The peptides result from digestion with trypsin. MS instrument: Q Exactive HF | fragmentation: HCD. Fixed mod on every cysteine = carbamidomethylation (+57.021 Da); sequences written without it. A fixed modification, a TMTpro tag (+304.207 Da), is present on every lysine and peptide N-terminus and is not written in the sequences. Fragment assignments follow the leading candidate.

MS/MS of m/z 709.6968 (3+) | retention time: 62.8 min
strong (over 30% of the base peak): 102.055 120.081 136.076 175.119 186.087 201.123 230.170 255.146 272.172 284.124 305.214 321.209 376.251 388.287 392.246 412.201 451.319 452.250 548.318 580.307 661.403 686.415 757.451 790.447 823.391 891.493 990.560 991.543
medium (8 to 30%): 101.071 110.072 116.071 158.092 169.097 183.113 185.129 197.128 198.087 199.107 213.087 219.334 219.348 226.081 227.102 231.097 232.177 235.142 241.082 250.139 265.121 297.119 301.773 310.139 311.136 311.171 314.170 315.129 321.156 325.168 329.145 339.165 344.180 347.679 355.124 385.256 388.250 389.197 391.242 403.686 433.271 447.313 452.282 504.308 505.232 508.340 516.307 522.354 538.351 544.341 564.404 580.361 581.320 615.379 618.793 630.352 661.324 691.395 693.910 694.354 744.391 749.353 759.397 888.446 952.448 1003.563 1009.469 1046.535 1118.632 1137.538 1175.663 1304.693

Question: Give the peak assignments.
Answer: 175.119 y1 +R | 272.172 y2 +P | 385.256 y3 +I | 548.318 y4 +Y | 661.403 y5 +L | 790.447 y6 +E | 891.493 y7 +T | 990.560 y8 +V | 1118.632 y9 +Q | 1304.693 y11 +EG | 452.250 b1 +M[+15.9949] | 580.307 b2 +Q | 694.354 b3 +N | 823.391 b4 +E | 1009.469 b6 +EG | 158.092 y1-NH3 | 255.146 y2-NH3 | 516.307 b2-CH4SO | 630.352 b3-CH4SO | 759.397 b4-CH4SO | 297.119 EGQ-H2O internal | 315.129 EGQ internal | 344.180 TEL internal | 101.071 immonium Q | 102.055 immonium E | 136.076 immonium Y | 305.214 tag ion

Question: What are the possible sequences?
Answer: M[+15.9949]QNEEGQVTELYIPR
Match probability: 0.99

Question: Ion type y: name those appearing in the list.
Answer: y1, y2, y3, y4, y5, y6, y7, y8, y9 and y11.

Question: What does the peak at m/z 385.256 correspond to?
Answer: The ion at m/z 385.256 is y3, corresponding to the last 3 residues (IPR), charge 1+.

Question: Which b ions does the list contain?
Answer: b1, b2, b3, b4 and b6.

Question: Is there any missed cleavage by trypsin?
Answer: Missed cleavages: none.